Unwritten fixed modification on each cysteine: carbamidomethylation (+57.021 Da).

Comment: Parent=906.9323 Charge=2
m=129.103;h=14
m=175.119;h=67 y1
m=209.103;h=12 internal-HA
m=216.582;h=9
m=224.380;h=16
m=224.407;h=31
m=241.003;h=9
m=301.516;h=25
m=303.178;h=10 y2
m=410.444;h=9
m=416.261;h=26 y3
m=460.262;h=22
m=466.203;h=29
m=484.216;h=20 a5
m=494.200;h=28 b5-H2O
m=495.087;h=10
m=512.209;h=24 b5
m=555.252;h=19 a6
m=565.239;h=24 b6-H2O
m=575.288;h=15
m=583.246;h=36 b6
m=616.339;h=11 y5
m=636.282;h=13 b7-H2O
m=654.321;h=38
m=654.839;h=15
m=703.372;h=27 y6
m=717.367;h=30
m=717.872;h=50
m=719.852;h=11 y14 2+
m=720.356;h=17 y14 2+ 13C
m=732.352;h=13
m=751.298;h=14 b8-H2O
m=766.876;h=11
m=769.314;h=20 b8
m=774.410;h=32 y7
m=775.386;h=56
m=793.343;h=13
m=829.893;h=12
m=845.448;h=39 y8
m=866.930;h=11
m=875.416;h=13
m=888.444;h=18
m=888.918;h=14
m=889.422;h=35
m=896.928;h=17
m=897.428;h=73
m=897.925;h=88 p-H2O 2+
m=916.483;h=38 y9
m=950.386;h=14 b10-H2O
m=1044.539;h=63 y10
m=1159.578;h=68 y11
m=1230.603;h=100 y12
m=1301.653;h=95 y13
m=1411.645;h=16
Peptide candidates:
* EASSHAADQAAASAELQR, 99%
PTMs: none | Share of listed intensity explained: 59% | Precursor neutral mass: 1811.850 Da | Residues the ladder does not order: E1-S4, A14-E15

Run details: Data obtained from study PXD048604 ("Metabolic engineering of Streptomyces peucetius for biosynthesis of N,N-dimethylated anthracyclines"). Species sampled: Streptomyces peucetius subsp. caesius. Proteins were proteolysed with trypsin. Mass spectrometer: Q Exactive HF. Fragmentation method: HCD.